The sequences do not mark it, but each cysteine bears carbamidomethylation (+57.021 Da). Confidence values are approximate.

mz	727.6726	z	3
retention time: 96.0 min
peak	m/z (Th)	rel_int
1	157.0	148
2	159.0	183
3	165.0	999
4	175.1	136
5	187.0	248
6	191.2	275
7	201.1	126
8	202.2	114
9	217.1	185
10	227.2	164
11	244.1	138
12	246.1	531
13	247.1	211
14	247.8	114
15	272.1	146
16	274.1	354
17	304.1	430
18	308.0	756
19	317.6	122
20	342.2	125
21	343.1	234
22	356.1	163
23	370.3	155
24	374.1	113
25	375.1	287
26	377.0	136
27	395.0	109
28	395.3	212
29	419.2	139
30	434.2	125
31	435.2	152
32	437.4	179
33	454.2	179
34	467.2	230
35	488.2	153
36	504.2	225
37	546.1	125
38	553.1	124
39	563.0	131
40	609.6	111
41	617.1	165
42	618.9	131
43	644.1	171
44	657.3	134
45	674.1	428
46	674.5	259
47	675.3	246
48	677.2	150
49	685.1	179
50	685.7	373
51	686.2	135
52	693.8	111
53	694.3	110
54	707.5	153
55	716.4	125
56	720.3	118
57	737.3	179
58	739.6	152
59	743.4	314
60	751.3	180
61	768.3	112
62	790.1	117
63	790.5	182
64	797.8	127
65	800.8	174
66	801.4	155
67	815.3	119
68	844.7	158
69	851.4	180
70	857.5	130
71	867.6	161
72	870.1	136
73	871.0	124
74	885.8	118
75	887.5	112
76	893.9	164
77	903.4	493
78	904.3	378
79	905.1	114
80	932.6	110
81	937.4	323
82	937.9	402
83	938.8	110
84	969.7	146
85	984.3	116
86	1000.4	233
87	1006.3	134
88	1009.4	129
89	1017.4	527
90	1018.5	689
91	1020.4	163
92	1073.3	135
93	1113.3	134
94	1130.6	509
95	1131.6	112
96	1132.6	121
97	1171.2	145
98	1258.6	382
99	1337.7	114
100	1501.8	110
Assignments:
308.0	b2
246.1	y2
1017.4	y9 or y17++
1130.6	y10
903.4	y8
674.1	y6
937.9	y16++
1258.6	y11
375.1	y3
1000.4	y9-NH3
504.2	y4
395.3	y7++ or b3
159.0	immonium W
751.3	y13++
800.8	y14++
893.9	y15++
175.1	y1
657.3	y6-NH3
1131.6	y10 M+1
693.8	y12++
1501.8	y13
Possible identities:
- FCSWVDQKLNNDGLEEAR - very high, 99%
Precursor mass error: +0.1 ppm
Matched intensity: 30%
From protein: Bisphosphoglycerate mutase (Bpgm, P15327)
Species: Mus musculus
Order not fixed by the main ion series: F1-C2, L9-N10, N11-D12, G13-L14

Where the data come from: Organism(s): Mus musculus. enzyme=trypsin. Low-resolution MS/MS; allow 0.5 m/z on fragment masses.